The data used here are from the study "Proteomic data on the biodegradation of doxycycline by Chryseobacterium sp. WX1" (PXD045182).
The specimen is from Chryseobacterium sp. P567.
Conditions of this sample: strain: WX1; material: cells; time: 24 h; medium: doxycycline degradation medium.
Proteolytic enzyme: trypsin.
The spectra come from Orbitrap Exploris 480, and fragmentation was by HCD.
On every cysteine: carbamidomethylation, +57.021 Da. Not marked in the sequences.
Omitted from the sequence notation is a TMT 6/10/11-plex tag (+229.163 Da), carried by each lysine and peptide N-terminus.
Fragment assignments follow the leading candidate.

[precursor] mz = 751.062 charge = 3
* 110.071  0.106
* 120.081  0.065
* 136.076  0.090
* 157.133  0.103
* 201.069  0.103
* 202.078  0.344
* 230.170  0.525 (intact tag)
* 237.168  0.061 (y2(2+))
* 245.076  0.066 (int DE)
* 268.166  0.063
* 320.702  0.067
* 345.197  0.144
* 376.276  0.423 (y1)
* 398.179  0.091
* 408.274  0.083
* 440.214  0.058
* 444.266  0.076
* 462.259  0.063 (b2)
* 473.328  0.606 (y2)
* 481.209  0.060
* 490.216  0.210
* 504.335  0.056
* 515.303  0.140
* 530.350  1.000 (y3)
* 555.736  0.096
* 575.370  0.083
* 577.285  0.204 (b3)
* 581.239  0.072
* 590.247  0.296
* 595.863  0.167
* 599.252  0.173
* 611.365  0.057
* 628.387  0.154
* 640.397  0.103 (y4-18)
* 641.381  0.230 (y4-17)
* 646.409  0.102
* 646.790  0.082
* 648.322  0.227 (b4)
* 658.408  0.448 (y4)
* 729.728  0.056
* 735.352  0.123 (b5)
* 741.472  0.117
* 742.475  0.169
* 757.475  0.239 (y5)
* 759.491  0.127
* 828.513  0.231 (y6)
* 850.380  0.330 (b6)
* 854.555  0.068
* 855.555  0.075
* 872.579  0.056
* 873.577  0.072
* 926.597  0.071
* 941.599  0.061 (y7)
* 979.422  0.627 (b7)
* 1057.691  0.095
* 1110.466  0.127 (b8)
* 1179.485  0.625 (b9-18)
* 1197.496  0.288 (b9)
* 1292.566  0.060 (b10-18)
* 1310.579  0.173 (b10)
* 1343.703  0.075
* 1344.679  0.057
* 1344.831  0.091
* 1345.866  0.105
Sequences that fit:
1. MTN[Deamidated]ASDEMSLLAVQGPK (0.99)
Share of listed intensity explained: 61% | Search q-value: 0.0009 | Order taken from the database: M1-T2